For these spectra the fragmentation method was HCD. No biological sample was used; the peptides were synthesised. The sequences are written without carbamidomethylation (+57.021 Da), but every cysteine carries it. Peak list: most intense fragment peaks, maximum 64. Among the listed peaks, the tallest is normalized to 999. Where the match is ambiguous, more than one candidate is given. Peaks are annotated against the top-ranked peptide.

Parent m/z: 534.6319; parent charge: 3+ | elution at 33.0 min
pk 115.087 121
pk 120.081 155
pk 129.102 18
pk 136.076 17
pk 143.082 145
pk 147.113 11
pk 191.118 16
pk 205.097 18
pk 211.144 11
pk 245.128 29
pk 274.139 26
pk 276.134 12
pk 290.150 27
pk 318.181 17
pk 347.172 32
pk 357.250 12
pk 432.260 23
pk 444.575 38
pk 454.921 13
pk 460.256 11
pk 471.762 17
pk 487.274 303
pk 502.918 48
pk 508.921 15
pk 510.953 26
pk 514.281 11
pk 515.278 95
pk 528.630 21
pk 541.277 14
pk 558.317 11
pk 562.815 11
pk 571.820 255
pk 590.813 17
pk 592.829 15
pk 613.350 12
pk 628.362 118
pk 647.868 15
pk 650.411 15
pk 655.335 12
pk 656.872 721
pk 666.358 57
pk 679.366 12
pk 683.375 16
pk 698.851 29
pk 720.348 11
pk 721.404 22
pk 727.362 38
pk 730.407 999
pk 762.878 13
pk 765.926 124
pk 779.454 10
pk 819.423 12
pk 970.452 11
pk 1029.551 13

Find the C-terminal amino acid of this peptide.
That is lysine (K).

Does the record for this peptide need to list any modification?
No modification to report.

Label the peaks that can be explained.
ion	m/z
y1 +K	147.113
y3 +PL	357.250
y5 +HR	650.411
y6 +E	779.454
y7++ +Y	471.762
y8 +S	1029.551
y8++	515.278
y9++ +L	571.820
y10++ +I	628.362
y11++ +G	656.872
y12++ +F	730.407
y12+++	487.274
y13++ +A	765.926
y13+++	510.953
b2 +AA	143.082
b3 +F	290.150
b4 +G	347.172
b5 +I	460.256
y1-H2O	129.102
y9-H2O++	562.815
y11-H2O++	647.868
y12-H2O++	721.404
a2	115.087
a5	432.260
precursor-H2O+++	528.630
internal FG	205.097
internal PL	211.144
internal AFG	276.134
internal FGI	318.181
imm F	120.081
imm Y	136.076

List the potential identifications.
AAFGILSYEHRPLK
Chance of being right: 99%